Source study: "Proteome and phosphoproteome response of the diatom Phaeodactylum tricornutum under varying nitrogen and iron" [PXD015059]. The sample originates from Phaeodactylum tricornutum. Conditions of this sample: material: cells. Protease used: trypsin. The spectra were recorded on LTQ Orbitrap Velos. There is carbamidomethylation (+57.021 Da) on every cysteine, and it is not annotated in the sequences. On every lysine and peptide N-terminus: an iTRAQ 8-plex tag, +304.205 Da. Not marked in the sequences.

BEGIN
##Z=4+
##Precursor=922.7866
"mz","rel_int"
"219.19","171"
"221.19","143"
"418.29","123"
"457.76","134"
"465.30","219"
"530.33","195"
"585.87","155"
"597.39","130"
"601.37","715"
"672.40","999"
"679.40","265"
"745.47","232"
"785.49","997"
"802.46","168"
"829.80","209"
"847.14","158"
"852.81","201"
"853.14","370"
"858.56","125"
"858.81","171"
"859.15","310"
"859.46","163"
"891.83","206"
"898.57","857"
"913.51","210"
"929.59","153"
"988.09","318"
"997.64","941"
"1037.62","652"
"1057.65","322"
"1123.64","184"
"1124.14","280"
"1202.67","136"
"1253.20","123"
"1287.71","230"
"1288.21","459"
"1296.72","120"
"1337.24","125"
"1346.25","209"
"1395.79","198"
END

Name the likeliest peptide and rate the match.
#1 LLVDLAQLQDKEVGDGTTSVVIIAAELLR	near certain

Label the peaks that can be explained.
ion	m/z
y4	530.33
y5	601.37
y6	672.40
y7	785.49
y8	898.57
y9	997.64
b1	418.29
b4	745.47
b5	858.56
b6	929.59
b7	1057.65
b12++	988.09
b13++	1037.62
b15++	1123.64
b17++	1202.67
b18++	1253.20
b19++	1296.72
b20++	1346.25
b21++	1395.79
y18-NH3++	913.51
b19-H2O++	1287.71
b19-NH3++	1288.21
b20-H2O++	1337.24
b15++ iso1	1124.14